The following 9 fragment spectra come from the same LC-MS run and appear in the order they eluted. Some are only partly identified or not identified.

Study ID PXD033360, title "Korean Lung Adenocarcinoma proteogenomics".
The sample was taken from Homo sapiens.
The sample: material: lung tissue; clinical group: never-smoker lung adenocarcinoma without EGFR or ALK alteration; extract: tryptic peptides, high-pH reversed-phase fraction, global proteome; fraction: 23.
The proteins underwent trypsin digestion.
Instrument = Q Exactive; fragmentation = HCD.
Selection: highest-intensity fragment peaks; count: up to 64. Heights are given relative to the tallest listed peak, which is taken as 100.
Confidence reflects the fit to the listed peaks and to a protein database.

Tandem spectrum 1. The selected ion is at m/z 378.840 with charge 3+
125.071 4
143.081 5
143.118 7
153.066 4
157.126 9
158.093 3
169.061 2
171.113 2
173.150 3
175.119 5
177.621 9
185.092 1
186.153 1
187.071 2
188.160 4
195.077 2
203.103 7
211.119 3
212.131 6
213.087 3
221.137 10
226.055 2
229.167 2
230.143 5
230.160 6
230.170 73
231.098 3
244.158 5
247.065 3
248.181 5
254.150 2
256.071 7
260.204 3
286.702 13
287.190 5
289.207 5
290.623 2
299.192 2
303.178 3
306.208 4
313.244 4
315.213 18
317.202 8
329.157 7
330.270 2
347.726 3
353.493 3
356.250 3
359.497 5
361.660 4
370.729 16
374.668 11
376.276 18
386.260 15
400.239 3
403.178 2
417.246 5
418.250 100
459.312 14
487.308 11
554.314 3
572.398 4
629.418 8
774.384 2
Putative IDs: no reliable match

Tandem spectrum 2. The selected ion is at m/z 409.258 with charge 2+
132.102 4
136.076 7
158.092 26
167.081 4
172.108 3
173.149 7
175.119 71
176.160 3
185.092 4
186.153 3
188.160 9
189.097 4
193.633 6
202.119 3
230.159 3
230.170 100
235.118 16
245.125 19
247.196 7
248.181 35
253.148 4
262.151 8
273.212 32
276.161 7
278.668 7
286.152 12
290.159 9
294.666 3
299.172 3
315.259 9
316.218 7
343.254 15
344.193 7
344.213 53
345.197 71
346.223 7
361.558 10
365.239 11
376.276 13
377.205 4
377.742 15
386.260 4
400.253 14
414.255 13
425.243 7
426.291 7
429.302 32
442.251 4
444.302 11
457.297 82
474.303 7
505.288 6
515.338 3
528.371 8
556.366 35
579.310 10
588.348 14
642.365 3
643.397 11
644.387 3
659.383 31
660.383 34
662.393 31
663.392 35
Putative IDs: not identified

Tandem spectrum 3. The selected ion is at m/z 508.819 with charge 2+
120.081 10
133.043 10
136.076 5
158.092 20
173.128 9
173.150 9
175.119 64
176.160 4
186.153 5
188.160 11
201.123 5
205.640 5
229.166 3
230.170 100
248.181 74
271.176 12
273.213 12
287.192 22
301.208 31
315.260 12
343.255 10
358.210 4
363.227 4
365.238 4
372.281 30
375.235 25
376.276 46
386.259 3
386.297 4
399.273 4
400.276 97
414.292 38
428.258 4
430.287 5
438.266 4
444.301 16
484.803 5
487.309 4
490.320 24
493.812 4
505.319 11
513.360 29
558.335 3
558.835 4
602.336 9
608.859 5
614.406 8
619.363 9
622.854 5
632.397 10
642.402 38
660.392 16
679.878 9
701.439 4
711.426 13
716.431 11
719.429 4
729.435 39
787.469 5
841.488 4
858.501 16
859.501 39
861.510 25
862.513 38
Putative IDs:
#1 (tmt)-AIVESIR [0.70]
Assigned peaks: 230.17 -> tag ion, 175.12 -> y1, 729.44 -> b5, 642.40 -> b4, 414.29 -> b2, 301.21 -> b1, 513.36 -> b3, 375.24 -> y3, 158.09 -> y1-NH3, 711.43 -> b5-H2O, 273.21 -> a1, 271.18 -> y2-NH3, 716.43 -> y6, 614.41 -> a4, 358.21 -> y3-NH3, 701.44 -> a5, 386.30 -> a2

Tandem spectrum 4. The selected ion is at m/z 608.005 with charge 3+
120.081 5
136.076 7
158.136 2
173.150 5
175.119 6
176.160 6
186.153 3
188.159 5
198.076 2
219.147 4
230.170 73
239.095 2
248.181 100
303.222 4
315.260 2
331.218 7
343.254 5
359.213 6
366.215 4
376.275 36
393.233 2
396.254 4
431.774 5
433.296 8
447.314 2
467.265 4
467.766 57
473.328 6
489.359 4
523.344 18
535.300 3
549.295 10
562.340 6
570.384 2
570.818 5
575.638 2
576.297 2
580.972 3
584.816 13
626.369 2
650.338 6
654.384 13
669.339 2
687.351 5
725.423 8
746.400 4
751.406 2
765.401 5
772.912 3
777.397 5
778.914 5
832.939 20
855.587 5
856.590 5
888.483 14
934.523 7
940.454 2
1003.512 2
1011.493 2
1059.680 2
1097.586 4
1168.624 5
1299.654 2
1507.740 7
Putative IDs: no confident match

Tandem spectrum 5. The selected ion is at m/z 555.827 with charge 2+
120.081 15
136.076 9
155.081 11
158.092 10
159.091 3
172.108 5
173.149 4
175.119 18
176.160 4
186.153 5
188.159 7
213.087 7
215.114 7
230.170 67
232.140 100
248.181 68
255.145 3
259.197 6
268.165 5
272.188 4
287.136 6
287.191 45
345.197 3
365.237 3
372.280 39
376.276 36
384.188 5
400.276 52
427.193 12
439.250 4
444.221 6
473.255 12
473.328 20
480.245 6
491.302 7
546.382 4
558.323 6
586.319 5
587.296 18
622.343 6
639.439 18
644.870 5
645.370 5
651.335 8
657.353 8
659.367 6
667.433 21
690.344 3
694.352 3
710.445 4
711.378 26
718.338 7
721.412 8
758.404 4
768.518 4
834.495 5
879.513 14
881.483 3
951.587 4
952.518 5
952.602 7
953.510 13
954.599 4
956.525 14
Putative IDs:
#1 (tmt)-GIPGLPDGR [0.70]
Assigned peaks: 232.14 -> y2, 230.17 -> tag ion, 400.28 -> b2, 287.19 -> b1, 372.28 -> a2, 711.38 -> y7, 667.43 -> b5, 175.12 -> y1, 639.44 -> a5, 879.51 -> b7, 427.19 -> y4-NH3, 155.08 -> PG internal, 158.09 -> y1-NH3, 215.11 -> y2-NH3, 213.09 -> PD internal, 259.20 -> a1, 444.22 -> y4, 480.25 -> PGLPD internal, 268.17 -> IPG internal, 694.35 -> y7-NH3

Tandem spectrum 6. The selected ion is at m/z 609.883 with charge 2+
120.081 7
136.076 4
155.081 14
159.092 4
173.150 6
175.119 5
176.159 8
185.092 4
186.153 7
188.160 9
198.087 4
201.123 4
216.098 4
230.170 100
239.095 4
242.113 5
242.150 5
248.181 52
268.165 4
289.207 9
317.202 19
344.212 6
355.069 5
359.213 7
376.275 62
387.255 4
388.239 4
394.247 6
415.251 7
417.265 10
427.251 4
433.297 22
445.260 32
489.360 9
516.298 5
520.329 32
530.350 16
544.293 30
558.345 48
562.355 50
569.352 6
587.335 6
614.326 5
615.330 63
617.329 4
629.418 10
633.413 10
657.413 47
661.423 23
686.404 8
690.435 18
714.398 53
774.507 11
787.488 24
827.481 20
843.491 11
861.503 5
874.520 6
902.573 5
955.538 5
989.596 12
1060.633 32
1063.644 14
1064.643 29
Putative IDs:
#1 (tmt)-SAGERLK(tmt) [0.60]
Assigned peaks: 230.17 -> tag ion, 376.28 -> y1, 445.26 -> b3, 317.20 -> b1, 774.51 -> y4, 843.49 -> b6, 417.27 -> a3, 489.36 -> y2, 289.21 -> a1, 427.25 -> b3-H2O, 388.24 -> b2
Probable second peptide in the scan: (tmt)-NAEAVLQSPGLSGK(tmt), charge 3, m/z 610.36; its peaks: 415.25 -> b2, 433.30 -> y2, 520.33 -> y3, 544.29 -> b3, 615.33 -> b4, 633.41 -> y4, 690.44 -> y5, 714.40 -> b5, 787.49 -> y6, 827.48 -> b6, 874.52 -> y7, 955.54 -> b7

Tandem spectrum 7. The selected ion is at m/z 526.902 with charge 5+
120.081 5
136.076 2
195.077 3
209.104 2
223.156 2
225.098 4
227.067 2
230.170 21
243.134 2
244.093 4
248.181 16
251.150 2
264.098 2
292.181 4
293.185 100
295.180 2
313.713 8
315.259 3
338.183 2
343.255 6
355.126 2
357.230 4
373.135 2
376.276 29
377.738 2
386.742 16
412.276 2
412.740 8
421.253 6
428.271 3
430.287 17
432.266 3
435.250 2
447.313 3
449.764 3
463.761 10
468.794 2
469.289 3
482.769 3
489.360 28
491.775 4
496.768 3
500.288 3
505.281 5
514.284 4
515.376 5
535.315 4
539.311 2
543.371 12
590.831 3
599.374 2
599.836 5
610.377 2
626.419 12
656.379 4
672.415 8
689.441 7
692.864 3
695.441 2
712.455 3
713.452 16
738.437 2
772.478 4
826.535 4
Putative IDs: no reliable match

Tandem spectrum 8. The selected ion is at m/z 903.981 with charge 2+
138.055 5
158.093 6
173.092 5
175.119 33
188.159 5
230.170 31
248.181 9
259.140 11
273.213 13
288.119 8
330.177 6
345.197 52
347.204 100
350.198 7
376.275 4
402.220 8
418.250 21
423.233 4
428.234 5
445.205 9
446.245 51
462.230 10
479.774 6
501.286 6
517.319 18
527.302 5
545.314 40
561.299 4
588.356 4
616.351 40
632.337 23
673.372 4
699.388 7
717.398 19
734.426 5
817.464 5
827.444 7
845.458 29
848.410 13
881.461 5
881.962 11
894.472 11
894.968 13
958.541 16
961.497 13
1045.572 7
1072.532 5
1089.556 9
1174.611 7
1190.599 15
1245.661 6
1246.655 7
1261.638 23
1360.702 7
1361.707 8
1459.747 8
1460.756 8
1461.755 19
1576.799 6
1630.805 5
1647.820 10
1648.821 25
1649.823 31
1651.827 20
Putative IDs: no peptide assigned

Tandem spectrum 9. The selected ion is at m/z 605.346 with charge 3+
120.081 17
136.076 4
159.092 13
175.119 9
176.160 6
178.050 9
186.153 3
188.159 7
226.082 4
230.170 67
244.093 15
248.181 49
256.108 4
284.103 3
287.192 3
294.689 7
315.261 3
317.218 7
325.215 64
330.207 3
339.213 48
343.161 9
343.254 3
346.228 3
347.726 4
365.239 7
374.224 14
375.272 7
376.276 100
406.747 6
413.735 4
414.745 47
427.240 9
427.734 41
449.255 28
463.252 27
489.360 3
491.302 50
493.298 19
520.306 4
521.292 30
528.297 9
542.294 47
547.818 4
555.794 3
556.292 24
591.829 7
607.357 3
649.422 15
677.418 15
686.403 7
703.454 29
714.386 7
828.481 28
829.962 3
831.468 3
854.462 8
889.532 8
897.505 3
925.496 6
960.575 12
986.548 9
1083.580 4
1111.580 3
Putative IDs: unassigned